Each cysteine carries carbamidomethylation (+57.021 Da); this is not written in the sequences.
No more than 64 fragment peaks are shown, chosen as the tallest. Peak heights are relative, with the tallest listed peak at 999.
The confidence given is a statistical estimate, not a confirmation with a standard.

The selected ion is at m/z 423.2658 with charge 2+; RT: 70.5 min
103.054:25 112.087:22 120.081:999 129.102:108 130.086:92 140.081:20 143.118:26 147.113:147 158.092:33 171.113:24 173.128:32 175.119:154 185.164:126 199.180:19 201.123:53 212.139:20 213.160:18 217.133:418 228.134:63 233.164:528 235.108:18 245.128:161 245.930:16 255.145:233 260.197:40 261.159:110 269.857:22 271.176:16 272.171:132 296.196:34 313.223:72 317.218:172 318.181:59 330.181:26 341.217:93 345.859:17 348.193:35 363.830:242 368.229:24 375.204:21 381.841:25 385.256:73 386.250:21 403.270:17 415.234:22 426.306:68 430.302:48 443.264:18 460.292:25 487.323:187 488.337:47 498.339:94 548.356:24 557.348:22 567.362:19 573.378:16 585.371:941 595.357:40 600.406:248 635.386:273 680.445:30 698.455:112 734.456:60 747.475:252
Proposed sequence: FLSLIPR
ID confidence: confident
Mods: none
Calculated mass: 844.5171 Da
Error: -0.0 ppm
Cleavages seen: 6 of 6
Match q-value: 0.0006
Protein: FHF complex subunit HOOK-interacting protein 1B (FHIP1B, Q8N612)
Position in protein: 453-459
Protein's organism: Homo sapiens
Observed mass: 844.517 Da
Residues the ladder does not order: none
Marked peaks:
- Imm-F, 120.081
- y5, 585.371
- a2, 233.164
- y2-NH3, 255.145
- y1, 175.119
- y2, 272.171
- y6, 698.455
- b2, 261.159
- y4, 498.339
- y6-NH3^2, 341.217
- y3, 385.256
- int. LS, 201.123
- b3, 348.193
- y1-NH3, 158.092
- int. LS-CO, 173.128
- y6-H2O, 680.445
- b3-H2O, 330.181
- y3-NH3, 368.229
- Imm-R-NH3, 112.087
- y5-H2O, 567.362
- b4-H2O, 443.264

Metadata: In terms of species, the sample is from Homo sapiens. Androgen-sensitive VCaP prostate cancer cells were stimulated with the synthetic androgen R1881 and treated with the AR antagonist darolutamide, and profiled by label-free proteomics at two time points. The study compares protein responses with transcript responses to androgen stimulation and AR inhibition. Digestion enzyme: trypsin. Fragmentation was carried out by HCD, with Q Exactive Plus as the instrument.